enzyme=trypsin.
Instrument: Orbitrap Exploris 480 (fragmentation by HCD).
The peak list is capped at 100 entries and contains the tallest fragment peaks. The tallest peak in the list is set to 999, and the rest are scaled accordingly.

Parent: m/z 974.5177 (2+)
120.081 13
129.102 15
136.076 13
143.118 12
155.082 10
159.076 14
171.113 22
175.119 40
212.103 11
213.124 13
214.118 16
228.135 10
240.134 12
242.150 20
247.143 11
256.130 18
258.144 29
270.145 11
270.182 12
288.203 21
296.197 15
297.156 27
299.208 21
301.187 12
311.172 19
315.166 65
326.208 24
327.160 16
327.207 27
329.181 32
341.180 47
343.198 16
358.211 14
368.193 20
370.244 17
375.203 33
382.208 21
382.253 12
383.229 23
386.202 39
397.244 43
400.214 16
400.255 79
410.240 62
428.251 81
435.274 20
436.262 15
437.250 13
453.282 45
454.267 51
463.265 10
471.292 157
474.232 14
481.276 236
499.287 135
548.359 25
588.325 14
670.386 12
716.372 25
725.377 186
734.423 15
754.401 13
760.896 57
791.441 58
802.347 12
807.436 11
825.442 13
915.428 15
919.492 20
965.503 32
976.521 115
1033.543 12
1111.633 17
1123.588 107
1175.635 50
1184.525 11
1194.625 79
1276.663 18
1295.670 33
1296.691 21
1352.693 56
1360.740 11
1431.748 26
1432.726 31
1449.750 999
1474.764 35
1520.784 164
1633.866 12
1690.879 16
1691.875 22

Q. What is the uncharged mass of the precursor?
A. 1947.021 Da, from (m/z − 1.00728) × 2.

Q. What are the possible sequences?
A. TGVGLAPGTAFGQGGELFLR
ID confidence: firm

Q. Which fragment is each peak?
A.
mz,ion
120.081,imm F
143.118,internal GL-CO
155.082,internal PG
159.076,b2
171.113,internal GL
175.119,y1
214.118,internal GVG
240.134,b3-H2O
242.150,internal GLA
256.130,internal PGT
258.144,b3
270.182,internal VGL
288.203,y2
297.156,b4-H2O
315.166,b4
400.255,a5
410.240,b5-H2O
428.251,b5
435.274,y3
471.292,a6
474.232,internal PGTAF
481.276,b6-H2O
499.287,b6
548.359,y4
716.372,y14-H2O++
725.377,y14++
734.423,y6
754.401,b9
760.896,y15++
791.441,y7
807.436,b10-H2O
825.442,b10
919.492,y8
965.503,parent-H2O++
976.521,y9
1123.588,y10
1194.625,y11
1295.670,y12
1352.693,y13
1431.748,y14-H2O
1432.726,y14-NH3
1449.750,y14
1520.784,y15
1633.866,y16
1690.879,y17
1691.875,y17 13C

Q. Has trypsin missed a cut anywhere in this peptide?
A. Zero.